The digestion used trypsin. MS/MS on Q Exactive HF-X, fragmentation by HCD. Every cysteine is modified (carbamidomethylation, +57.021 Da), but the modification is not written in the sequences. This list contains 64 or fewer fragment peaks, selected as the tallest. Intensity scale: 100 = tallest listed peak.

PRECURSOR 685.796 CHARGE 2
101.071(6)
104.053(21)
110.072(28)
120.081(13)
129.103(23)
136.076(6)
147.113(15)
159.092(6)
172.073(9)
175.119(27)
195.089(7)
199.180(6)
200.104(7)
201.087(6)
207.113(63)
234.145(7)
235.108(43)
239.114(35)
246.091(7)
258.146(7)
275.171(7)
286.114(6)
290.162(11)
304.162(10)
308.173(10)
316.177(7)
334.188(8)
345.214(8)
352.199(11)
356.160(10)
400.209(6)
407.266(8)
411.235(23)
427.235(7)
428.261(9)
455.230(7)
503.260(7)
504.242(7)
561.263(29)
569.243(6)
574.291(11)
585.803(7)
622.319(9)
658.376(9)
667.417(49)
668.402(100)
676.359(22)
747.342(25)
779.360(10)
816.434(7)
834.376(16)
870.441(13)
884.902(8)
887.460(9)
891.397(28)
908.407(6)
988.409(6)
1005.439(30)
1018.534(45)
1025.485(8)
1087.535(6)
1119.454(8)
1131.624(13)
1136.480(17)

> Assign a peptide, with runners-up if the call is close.
SFMNGSWGAEER (prob. 99%)

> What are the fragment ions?
207.113 a2, 235.108 b2, 1005.439 y9, 561.263 y5, 891.397 y8, 175.119 y1, 747.342 y6, 104.053 Imm-M, 1136.480 y10, 834.376 y7, 120.081 Imm-F, 304.162 y2, 1119.454 y10-NH3, 504.242 y4, 159.092 Imm-W, 988.409 y9-NH3

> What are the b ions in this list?
b2.

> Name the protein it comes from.
Galectin-4 (Lgals4, Q8K419), residues 253 to 264.